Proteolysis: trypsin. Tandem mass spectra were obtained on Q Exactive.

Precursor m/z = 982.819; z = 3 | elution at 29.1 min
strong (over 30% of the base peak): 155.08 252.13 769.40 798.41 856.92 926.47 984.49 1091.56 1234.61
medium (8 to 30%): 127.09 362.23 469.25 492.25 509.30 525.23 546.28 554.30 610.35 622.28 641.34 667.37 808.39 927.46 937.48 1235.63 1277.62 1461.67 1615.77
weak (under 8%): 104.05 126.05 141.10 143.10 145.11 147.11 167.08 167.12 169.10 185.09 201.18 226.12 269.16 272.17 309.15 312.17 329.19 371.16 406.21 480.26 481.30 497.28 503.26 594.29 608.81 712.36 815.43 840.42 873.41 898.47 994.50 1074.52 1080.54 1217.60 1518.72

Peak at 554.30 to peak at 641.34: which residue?
The two peaks differ by 87.04; this matches serine (S), residue mass 87.03.

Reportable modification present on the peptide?
Yes, record an iTRAQ 8-plex tag on the N-terminus.

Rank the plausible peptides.
[+304.2054]-GFTGMQGPPGPPGPSGEPGPAGASGPAGPR
Confidence in the match: confident, 99%

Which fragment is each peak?
272.17 y2
329.19 y3
497.28 y5
554.30 y6
641.34 y7
712.36 y8
769.40 y9
840.42 y10
937.48 y11
469.25 y11^2+
994.50 y12
1091.56 y13
546.28 y13^2+
1277.62 y15
1518.72 y18
1615.77 y19
808.39 y19^2+
856.92 y20^2+
362.23 b1
509.30 b2
610.35 b3
667.37 b4
798.41 b5
926.47 b6
1080.54 b8
1234.61 b10
312.17 y3-17
480.26 y5-17
1074.52 y13-17
1217.60 b10-17
481.30 a2
898.47 a6
127.09 internal-GP-28
141.10 internal-PA-28
155.08 internal-GP
167.08 internal-PS-18
169.10 internal-PA
185.09 internal-PS
226.12 internal-GPA
252.13 internal-GPP
309.15 internal-GPPG
371.16 internal-PSGE
406.21 internal-PGPPG
503.26 internal-PPGPPG
525.23 internal-PGPSGE
104.05 imm(M)

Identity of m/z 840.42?
m/z: 840.42 | Ion: y10 | Description: the last 10 residues (AGASGPAGPR), charge 1+

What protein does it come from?
Collagen type I alpha 1 (COLlA1, E2GK07), residues 1097 to 1126.